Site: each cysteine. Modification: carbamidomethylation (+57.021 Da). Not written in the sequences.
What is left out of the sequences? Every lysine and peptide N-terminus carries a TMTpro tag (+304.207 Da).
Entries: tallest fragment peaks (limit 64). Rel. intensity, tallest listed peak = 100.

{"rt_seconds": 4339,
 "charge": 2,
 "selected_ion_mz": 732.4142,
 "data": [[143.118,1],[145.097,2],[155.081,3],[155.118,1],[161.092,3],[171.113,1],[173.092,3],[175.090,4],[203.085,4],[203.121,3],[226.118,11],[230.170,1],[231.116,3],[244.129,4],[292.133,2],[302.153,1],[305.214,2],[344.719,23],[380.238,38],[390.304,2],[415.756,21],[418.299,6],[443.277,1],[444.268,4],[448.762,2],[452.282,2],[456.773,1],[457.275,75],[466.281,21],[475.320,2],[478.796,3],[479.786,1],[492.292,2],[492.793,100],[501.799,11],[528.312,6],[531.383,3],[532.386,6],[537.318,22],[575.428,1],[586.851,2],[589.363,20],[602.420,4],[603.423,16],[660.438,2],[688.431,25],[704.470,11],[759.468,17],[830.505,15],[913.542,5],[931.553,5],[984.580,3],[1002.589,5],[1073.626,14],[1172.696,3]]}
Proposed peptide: GLNVAATAAVMAA
Confidence: very strong, 98%
Elemental formula: C57[13C]7H111N15[15N]2O19S; Mass error: +0.0 ppm; Share of listed intensity explained: 26%; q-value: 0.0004; Protein: Receptor expression-enhancing protein 1 (Reep1, Q8BGH4); Protein positions: 125-137; Peptide ends: one end was not made by the enzyme; Order not fixed by the main ion series: G1-L2
Labelled peaks: 161.092 (y2) | 226.118 (int(AAT-H2O)) | 244.129 (int(AAT)) | 292.133 (y3) | 302.153 (int(AVM)) | 305.214 (cleaved tag) | 475.320 (b2) | 589.363 (b3) | 660.438 (a4) | 688.431 (b4) | 759.468 (b5) | 830.505 (b6) | 913.542 (b7-H2O) | 931.553 (b7) | 984.580 (b8-H2O) | 1002.589 (b8) | 1073.626 (b9) | 1172.696 (b10)

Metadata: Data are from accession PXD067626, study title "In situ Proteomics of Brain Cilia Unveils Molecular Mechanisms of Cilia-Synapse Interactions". The sample analysed here came from Mus musculus. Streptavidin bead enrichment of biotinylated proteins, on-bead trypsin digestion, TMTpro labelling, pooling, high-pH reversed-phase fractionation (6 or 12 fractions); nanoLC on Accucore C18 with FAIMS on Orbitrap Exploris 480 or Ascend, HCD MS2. Sample conditions: extract: streptavidin-enriched biotinylated proteins; fraction: fraction 8. Digestion: trypsin. Dissociation method: HCD.